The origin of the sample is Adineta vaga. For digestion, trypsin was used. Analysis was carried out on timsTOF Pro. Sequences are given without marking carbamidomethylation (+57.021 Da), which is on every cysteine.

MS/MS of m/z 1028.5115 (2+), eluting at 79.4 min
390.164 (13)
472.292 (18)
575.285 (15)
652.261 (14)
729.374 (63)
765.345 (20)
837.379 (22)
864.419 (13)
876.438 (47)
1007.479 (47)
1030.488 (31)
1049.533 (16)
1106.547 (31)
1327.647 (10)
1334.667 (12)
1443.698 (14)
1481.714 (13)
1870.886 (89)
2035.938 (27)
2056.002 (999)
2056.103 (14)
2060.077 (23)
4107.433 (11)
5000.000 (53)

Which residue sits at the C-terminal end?
Arginine (R)

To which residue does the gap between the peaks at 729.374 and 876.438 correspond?
Observed difference: 147.064. Matching residue: phenylalanine (F). Residue mass: 147.068.

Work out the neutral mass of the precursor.
In daltons, 2055.008, from (m/z − 1.00728) × 2.

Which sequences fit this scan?
GKPEYFDLVMFPCPSIR
Confidence: 0.99

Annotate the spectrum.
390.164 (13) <int(PEY)>
472.292 (18) <y4>
575.285 (15) <b5>
652.261 (14) <int(PEYFD)>
729.374 (63) <y6>
765.345 (20) <int(PEYFDL)>
837.379 (22) <b7>
864.419 (13) <n/a>
876.438 (47) <y7>
1007.479 (47) <y8>
1030.488 (31) <n/a>
1049.533 (16) <b9>
1106.547 (31) <y9>
1327.647 (10) <b11>
1334.667 (12) <y11>
1443.698 (14) <n/a>
1481.714 (13) <y12>
1870.886 (89) <y15>
2035.938 (27) <n/a>
2056.002 (999) <precursor>
2056.103 (14) <n/a>
2060.077 (23) <n/a>
4107.433 (11) <n/a>
5000.000 (53) <n/a>

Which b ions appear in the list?
b5, b7, b9 and b11.